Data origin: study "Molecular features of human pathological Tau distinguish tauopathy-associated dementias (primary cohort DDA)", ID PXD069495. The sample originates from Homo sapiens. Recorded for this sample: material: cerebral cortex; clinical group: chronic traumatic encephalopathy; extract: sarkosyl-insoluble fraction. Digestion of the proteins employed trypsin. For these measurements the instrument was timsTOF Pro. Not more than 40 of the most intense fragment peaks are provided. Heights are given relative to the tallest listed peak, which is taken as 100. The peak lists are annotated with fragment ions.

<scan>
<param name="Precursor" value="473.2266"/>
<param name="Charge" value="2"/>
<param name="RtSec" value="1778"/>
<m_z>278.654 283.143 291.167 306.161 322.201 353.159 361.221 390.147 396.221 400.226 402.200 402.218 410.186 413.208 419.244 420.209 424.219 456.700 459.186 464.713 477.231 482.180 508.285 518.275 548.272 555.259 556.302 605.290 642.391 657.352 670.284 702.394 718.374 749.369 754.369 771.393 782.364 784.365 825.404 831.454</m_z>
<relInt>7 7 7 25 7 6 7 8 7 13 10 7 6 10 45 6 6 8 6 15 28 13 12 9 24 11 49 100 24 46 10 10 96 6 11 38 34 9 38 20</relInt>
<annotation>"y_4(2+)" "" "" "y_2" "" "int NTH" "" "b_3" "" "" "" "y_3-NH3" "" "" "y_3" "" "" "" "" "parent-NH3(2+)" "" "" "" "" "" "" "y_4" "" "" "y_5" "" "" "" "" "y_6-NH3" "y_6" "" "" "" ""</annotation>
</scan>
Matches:
1. C(pam)NTHLMR (99%)
PTMs: propionamide on C1; Bonds covered: 5 of 6; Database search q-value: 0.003; Source protein: DNA-dependent protein kinase catalytic subunit (PRKDC, P78527); Protein's organism: Homo sapiens; Peptide ends: one end was not made by the enzyme; Order not shown by the fragments: M6-R7